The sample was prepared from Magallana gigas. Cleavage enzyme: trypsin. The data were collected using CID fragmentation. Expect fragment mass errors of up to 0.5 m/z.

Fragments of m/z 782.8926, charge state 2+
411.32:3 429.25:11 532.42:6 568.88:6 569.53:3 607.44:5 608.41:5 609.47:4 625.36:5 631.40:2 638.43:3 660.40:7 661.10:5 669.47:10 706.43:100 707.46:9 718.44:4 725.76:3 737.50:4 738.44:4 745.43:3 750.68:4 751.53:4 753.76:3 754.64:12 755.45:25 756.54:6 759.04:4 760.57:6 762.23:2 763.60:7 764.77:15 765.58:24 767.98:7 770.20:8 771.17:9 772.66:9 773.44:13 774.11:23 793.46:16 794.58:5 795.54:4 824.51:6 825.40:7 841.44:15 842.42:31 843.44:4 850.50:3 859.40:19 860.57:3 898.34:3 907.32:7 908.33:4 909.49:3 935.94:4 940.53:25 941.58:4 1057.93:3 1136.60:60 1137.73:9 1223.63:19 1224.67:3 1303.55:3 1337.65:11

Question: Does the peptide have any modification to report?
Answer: No, none to report.

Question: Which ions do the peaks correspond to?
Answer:
706.43	y6
793.46	y7 +S
940.53	y8 +F
1136.60	y10 +PV
568.88	y10++
1223.63	y11 +S
1337.65	y12 +N
669.47	y12++
429.25	b4
625.36	b6 +PV
859.40	b8 +FS
1303.55	b12
411.32	b4-H2O
607.44	b6-H2O
608.41	b6-NH3
755.45	b7-NH3
841.44	b8-H2O
842.42	b8-NH3
774.11	p-H2O++
707.46	y6 iso1
756.54	b7-NH3 iso1
794.58	y7 iso1
843.44	b8-NH3 iso1
860.57	b8 iso1
941.58	y8 iso1
1137.73	y10 iso1
1224.67	y11 iso1

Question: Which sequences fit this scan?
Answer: NLNSPVFSPPSYSR (prob. 0.99)

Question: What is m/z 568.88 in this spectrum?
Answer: The signal at m/z 568.88 corresponds to y10++, namely the last 10 residues (PVFSPPSYSR), charge 2+.

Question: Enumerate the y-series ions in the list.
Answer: y6, y7, y8, y10, y11 and y12.

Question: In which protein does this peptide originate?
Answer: Protocadherin Fat 4 (CGI_10011029, K1QB61), residues 2526 to 2539; number of other genes with the same peptide: 1.

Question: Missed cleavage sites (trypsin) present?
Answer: Missed cleavages: none.